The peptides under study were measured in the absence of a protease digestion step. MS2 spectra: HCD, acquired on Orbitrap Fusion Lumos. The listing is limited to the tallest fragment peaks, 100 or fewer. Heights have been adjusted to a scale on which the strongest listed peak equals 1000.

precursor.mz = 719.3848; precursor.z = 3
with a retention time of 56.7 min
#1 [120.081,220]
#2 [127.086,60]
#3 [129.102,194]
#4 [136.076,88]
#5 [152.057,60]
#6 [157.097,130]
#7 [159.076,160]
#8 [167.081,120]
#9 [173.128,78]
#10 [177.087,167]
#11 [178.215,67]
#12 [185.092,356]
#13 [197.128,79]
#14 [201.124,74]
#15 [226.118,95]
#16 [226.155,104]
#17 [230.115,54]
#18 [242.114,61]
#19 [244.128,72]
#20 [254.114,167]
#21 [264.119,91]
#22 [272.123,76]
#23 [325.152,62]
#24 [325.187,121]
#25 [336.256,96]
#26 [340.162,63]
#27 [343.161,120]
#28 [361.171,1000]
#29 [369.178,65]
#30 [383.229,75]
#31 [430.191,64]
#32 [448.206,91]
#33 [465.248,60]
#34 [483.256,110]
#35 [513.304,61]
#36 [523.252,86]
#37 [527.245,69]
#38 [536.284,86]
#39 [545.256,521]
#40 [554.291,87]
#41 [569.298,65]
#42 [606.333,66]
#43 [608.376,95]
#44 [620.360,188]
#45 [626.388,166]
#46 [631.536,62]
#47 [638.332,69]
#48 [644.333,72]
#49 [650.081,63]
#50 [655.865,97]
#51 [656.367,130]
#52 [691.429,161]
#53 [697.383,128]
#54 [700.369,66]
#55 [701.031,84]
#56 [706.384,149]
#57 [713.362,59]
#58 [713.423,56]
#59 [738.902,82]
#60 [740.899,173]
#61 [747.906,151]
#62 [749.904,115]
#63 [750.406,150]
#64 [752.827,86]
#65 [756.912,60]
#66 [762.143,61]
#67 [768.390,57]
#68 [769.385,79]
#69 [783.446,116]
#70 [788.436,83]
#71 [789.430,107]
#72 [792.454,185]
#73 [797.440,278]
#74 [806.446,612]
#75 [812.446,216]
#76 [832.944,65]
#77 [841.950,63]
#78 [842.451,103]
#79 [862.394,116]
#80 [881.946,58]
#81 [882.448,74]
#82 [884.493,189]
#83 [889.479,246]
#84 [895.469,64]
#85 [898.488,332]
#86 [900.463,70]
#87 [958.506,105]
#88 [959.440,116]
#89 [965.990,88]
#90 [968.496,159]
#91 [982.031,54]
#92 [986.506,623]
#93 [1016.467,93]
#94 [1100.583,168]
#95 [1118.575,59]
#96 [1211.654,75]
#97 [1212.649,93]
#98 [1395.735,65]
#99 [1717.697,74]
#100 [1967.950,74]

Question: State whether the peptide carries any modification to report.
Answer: None.

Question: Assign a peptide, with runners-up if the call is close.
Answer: APRPFGSVSSPKVTSIPSPSSA
P(correct): 99%

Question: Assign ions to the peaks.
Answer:
- 120.081: immonium F
- 157.097: int. SP-CO
- 159.076: y2-H2O+
- 167.081: int. SP-H2O
- 173.128: int. VT-CO
- 177.087: y2+
- 185.092: int. SP
- 201.124: int. VT
- 226.118: int. GSV-H2O
- 226.155: int. PK
- 244.128: int. GSV
- 254.114: int. SSP-H2O
- 264.119: y3+
- 272.123: int. SSP
- 343.161: y4-H2O+
- 361.171: y4+
- 369.178: int. PSPS
- 430.191: y5-H2O+
- 448.206: y5+
- 513.304: int. PKVTS
- 527.245: y6-H2O+
- 545.256: y6+
- 606.333: b12++
- 626.388: int. PKVTSI
- 655.865: b13++
- 656.367: b13++ isotope
- 697.383: b14-H2O++
- 706.384: b14++
- 740.899: b15-H2O++
- 749.904: b15++
- 750.406: b15++ isotope
- 797.440: b16-H2O++
- 806.446: b16++
- 812.446: b8+
- 882.448: b9-NH3+
- 889.479: b18-H2O++
- 898.488: b18++
- 958.506: a10+
- 968.496: b10-H2O+
- 986.506: b10+
- 1211.654: b12+
- 1212.649: b12+ isotope

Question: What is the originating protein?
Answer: PDZ and LIM domain protein 5 (PDLIM5, Q96HC4), residues 128 to 149.

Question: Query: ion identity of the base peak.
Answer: The peak at m/z 361.171 comes from y4+, that is, the last 4 residues (PSSA), charge 1+.

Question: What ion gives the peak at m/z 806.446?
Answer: It is b16++ at m/z 806.446: the first 16 residues (APRPFGSVSSPKVTSI), charge 2+.